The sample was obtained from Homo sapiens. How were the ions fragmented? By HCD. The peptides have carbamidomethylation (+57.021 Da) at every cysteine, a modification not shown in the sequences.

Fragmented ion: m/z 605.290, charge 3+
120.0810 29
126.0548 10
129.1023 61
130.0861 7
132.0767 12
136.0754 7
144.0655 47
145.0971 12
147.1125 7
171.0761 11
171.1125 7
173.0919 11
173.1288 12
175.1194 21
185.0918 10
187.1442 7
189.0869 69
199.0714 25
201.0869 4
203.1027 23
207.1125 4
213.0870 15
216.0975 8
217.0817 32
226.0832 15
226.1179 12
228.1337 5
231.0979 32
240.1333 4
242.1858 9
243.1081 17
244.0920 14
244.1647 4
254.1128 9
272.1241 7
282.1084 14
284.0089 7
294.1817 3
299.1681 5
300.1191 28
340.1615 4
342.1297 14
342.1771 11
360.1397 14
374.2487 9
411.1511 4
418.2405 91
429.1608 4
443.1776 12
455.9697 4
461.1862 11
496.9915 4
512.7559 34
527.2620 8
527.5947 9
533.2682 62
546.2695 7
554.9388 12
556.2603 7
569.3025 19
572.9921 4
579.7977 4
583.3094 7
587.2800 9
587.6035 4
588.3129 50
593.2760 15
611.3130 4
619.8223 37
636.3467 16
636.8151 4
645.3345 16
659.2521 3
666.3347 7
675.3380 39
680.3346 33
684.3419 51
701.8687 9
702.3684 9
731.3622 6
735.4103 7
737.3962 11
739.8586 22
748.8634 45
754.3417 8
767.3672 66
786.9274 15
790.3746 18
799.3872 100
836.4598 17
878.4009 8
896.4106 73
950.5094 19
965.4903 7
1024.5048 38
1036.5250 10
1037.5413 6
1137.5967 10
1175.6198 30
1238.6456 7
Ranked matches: {"DTTEETLKESFDGSVR": "secure"}
Modifications: none | Theoretical neutral mass: 1812.8378 Da | Intensity explained: 59% | Bond coverage: 12 of 15 | Protein match: Nucleolin (NCL, P19338) | Protein's organism: Homo sapiens | Residues the ladder does not order: D1-T2, G13-V15
Fragment annotation: 120.0810 -> immonium F, 175.1194 -> y1, 185.0918 -> int. TT-H2O, 189.0869 -> a2, 199.0714 -> b2-H2O, 203.1027 -> int. TT, 213.0870 -> int. TE-H2O, 217.0817 -> b2, 231.0979 -> int. TE, 242.1858 -> int. LK, 300.1191 -> b3-H2O, 342.1297 -> int. TEE-H2O, 360.1397 -> int. TEE, 418.2405 -> y4, 429.1608 -> b4-H2O, 461.1862 -> int. TTEE, 512.7559 -> y9++, 533.2682 -> y5, 569.3025 -> y10++, 611.3130 -> y11-NH3++, 619.8223 -> y11++, 659.2521 -> b6-H2O, 675.3380 -> y12-H2O++, 680.3346 -> y6, 684.3419 -> y12++, 739.8586 -> y13-H2O++, 748.8634 -> y13++, 767.3672 -> y7, 799.3872 -> y14++, 878.4009 -> y8-H2O, 896.4106 -> y8, 1024.5048 -> y9, 1137.5967 -> y10, 1238.6456 -> y11